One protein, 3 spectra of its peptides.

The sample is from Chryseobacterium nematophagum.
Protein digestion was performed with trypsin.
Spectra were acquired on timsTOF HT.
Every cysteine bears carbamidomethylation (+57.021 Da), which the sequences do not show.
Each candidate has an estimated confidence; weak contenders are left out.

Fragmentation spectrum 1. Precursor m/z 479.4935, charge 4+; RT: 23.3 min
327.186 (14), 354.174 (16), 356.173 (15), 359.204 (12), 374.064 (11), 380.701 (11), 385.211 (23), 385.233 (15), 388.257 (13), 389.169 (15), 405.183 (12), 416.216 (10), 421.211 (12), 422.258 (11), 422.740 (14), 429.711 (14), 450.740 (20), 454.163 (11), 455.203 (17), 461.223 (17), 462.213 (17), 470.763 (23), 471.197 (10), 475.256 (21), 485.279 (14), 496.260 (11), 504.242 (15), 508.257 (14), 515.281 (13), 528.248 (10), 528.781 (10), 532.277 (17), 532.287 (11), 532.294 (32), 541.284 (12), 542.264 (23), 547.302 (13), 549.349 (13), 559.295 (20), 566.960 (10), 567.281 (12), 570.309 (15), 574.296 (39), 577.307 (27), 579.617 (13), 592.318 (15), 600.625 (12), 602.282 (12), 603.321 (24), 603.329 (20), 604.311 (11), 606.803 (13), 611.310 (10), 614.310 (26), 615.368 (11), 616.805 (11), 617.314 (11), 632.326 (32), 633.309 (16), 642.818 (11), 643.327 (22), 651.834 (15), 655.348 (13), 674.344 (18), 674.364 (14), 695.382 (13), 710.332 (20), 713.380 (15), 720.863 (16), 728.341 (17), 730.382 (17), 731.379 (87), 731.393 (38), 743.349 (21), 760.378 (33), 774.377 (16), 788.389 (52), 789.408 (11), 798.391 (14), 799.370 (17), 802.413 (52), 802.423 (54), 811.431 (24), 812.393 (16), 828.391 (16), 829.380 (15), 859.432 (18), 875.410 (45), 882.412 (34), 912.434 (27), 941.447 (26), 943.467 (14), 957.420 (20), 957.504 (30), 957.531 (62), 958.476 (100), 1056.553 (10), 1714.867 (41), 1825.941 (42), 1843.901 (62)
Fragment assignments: int. FHA at 356.173, y6++ at 380.701, y3+ at 388.257, int. FHAD at 471.197, y4-H2O+ at 485.279, y5-H2O+ at 614.310, y5+ at 632.326, b11-H2O++ at 633.309, y11-H2O++ at 642.818, y11-NH3++ at 643.327, y11++ at 651.834, y6-NH3+ at 743.349, y6+ at 760.378, b7+ at 799.370, b14++ at 828.391, y7+ at 875.410, y14+ at 1714.867, y15-H2O+ at 1825.941, y15+ at 1843.901
Candidates: {"AEKFHADIKDQEDQIK": "99%"}

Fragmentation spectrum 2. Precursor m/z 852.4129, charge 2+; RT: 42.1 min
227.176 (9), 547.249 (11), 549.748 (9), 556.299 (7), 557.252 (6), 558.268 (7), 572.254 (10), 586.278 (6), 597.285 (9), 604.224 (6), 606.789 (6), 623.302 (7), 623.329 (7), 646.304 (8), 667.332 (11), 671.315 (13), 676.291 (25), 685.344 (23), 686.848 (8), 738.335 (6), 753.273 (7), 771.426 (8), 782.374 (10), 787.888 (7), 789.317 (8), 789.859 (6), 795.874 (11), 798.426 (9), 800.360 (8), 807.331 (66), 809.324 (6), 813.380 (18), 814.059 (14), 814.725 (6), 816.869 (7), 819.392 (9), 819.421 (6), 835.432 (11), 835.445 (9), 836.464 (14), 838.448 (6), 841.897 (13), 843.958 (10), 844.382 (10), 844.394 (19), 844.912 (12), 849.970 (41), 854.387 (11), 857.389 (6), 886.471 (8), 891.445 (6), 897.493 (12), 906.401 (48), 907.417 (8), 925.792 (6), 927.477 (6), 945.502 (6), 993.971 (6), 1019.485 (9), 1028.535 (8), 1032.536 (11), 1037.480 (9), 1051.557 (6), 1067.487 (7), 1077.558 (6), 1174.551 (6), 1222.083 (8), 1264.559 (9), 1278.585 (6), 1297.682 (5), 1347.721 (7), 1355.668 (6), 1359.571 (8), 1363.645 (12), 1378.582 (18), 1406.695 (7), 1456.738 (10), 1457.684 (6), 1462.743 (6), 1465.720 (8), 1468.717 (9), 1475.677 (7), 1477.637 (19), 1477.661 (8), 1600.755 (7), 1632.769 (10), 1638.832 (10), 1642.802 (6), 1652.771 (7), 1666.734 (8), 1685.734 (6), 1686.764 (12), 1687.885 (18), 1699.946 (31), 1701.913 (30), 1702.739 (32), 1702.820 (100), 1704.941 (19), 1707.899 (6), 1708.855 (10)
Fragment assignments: b2+ at 227.176, y4+ at 547.249, b5+ at 556.299, b6-H2O+ at 667.332, y5+ at 676.291, b6+ at 685.344, y6-H2O+ at 789.317, y13++ at 795.874, b7+ at 798.426, y6+ at 807.331, b8+ at 897.493, y7+ at 906.401, y8+ at 1019.485, b9+ at 1028.535, y11+ at 1378.582
Candidates: {"ILVDDELVMEENER": "99%"}

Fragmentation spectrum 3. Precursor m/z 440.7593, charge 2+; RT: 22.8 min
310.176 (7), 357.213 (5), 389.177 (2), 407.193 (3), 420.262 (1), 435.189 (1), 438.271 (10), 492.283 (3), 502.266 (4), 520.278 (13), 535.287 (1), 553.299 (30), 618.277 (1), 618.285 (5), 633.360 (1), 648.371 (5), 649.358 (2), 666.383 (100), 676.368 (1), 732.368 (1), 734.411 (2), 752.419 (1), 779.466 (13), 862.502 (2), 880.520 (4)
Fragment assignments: y2+ at 310.176, int. IDK at 357.213, int. DKY at 407.193, y3-H2O+ at 420.262, y3+ at 438.271, int. IDKY at 520.278, y4-H2O+ at 535.287, y4+ at 553.299, y5-H2O+ at 648.371, y5-NH3+ at 649.358, y5+ at 666.383, b6+ at 734.411, y6+ at 779.466, prec+ at 880.520
Candidates: {"TLIDKYK": "99%"}

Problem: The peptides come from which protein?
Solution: Zinc ribbon domain protein (D1631_13110, A0A3M7TI79).

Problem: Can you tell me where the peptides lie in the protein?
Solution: AEKFHADIKDQEDQIK (54-69), TLIDKYK (80-86), ILVDDELVMEENER (238-251).

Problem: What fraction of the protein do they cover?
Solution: 37 of 258 residues covered (14%).